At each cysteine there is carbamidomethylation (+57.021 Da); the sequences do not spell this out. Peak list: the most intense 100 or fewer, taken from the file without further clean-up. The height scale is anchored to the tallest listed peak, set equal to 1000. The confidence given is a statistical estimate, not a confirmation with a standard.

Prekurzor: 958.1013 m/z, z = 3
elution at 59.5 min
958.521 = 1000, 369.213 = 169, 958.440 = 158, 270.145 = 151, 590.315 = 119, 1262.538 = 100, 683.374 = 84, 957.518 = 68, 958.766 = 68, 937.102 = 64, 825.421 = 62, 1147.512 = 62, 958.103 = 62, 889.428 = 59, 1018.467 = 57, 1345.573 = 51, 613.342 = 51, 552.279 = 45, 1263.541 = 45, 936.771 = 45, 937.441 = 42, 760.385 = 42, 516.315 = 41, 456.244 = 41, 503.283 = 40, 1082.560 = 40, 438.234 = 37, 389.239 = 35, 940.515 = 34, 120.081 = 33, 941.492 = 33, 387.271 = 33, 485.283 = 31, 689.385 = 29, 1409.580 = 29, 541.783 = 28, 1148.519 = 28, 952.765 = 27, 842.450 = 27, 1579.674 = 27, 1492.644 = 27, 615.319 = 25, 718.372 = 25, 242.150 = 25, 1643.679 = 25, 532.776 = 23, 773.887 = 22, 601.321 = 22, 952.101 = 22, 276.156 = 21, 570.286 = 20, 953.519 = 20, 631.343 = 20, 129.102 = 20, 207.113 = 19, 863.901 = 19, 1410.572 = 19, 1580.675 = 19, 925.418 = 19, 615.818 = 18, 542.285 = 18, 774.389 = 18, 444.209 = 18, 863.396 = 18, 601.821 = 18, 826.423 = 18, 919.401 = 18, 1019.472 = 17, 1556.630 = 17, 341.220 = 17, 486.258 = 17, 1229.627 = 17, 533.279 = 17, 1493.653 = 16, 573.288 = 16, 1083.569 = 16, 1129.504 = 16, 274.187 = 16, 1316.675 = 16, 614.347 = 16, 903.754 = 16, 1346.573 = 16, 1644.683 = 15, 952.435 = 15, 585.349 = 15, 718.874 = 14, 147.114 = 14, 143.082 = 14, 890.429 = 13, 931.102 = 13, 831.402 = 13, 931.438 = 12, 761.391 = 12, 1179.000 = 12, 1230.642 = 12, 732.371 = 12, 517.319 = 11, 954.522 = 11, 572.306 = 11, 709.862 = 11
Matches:
#1 AAVSRQPDKEFSFM[+15.9949]DEEEEDEIRV, probability 0.99
Modified residues: oxidation on M14 | Monoisotopic mass: 2871.2869 Da | Precursor mass error: -1.7 ppm | Bond coverage: 19 of 23 | From protein: Cdc42 effector protein 4 (CDC42EP4, Q9H3Q1) | Location: 333-356 | Organism: Homo sapiens | Observed mass: 2871.282 Da
Assignments:
y2 +RV 274.187
y3 +I 387.271
y4 +E 516.315
y5 +D 631.343
y6 +E 760.385
y7 +E 889.428
y8 +E 1018.467
y9 +E 1147.512
y10 +D 1262.538
y11 +M[+15.9949] 1409.580
y12 +F 1556.630
y13 +S 1643.679
b2 +AA 143.082
b3 +V 242.150
b5 +SR 485.283
b6 +Q 613.342
b8 +PD 825.421
b9 +K 953.519
b10 +E 1082.560
b10++ 541.783
b11 +F 1229.627
b11++ 615.319
b12 +S 1316.675
b13++ +F 732.371
b15++ +M[+15.9949]D 863.396
b20++ 1179.000
y9-H2O 1129.504
y11-CH4SO 1345.573
y12-CH4SO 1492.644
y13-CH4SO 1579.674
b10-H2O++ 532.776
b16-NH3++ 919.401
a6 585.349
p-CH4SO+++ 936.771
p-H2O+++ 952.101
p+++ 958.103
imm. F 120.081
y4 iso1 517.319
b10-H2O++ iso1 533.279
b10++ iso1 542.285
b6 iso1 614.347
b11++ iso1 615.818
y6 iso1 761.391
b8 iso1 826.423
b15++ iso1 863.901
y7 iso1 890.429
p-CH4SO+++ iso1 937.102
p-CH4SO+++ iso2 937.441
p-H2O+++ iso1 952.435
p-H2O+++ iso2 952.765
b9 iso1 954.522
p+++ iso1 958.440
p+++ iso2 958.766
y8 iso1 1019.472
b10 iso1 1083.569
y9 iso1 1148.519
y10 iso1 1263.541
y11-CH4SO iso1 1346.573
y11 iso1 1410.572
y12-CH4SO iso1 1493.653
y13-CH4SO iso1 1580.675
y13 iso1 1644.683

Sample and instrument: Sample: Homo sapiens. The method of fragmentation was HCD.